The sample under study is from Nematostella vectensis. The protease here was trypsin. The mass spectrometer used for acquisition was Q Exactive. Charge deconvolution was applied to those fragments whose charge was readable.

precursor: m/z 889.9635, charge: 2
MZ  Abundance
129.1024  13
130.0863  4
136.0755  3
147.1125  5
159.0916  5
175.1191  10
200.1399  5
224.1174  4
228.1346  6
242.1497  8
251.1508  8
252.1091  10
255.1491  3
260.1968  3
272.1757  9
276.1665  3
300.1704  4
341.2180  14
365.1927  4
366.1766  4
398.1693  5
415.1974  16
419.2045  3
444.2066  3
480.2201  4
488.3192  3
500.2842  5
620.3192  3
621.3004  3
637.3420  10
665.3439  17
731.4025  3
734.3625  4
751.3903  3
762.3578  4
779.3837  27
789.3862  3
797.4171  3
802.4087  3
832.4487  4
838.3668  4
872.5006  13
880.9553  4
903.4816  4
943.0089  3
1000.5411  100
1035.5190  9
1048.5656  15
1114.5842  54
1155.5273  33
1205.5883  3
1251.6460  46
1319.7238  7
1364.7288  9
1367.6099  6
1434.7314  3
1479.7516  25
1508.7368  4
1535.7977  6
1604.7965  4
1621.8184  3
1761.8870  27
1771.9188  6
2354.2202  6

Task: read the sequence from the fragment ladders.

The precursor is at m/z 889.9635, its charge is 2+, and its neutral mass is 1777.912 Da.

y ladder, read from the C-terminal end, beginning with water plus a proton (19.018):
y1 175.1191: +156.1013 = R
y2 276.1665: +101.0474 = T
y4 488.3192: +212.1527 = a gap, perhaps L/I + V
y6 731.4025: +243.0833 = a gap, perhaps D + Q, or E + N, or G + W
y7 832.4487: +101.0462 = T
y8 903.4816: +71.0329 = A
y9 1000.5411: +97.0595 = P
y10 1114.5842: +114.0431 = N
y11 1251.6460: +137.0618 = H
y12 1364.7288: +113.0828 = L/I
y13 1479.7516: +115.0228 = D
The last y ion falls 299.17 short of MH+, which corresponds to a gap, perhaps L/I + W

For the b series, read from the N-terminus and start from a proton (1.007):
b2 300.1704: +299.1631 = a gap, perhaps L/I + W
b3 415.1974: +115.0270 = D
b5 665.3439: +250.1465 = a gap, perhaps H + L/I
b6 779.3837: +114.0398 = N
b 1604.7965: +825.4128 = residues not identified by this step
Last b ion to whole peptide (MH+, less water): 156.11 = R

Result: (299.1631 Da)DLHNPAT(243.0833 Da)(212.1527 Da)TR, incomplete where a mass is shown. L = Leu or Ile.

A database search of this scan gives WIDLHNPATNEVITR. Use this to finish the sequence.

- WI: calculated 299.163, observed 299.1631
- NE: calculated 243.086, observed 243.0833
- VI: calculated 212.152, observed 212.1527
The whole peptide comes to 1777.911 Da, against 1777.912 measured.

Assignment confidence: 99%
Assignments:
175.1191	y1
276.1665	y2
488.3192	y4
731.4025	y6
832.4487	y7
903.4816	y8
1000.5411	y9
1114.5842	y10
1251.6460	y11
1364.7288	y12
1479.7516	y13
300.1704	b2
415.1974	b3
665.3439	b5
779.3837	b6
1604.7965	b14
762.3578	b6-17
272.1757	a2
637.3420	a5
751.3903	a6
880.9553	p-18^2+
251.1508	int LH
252.1091	int HN
365.1927	int LHN
366.1766	int DLH
444.2066	int TNEV
480.2201	int DLHN
159.0916	immonium W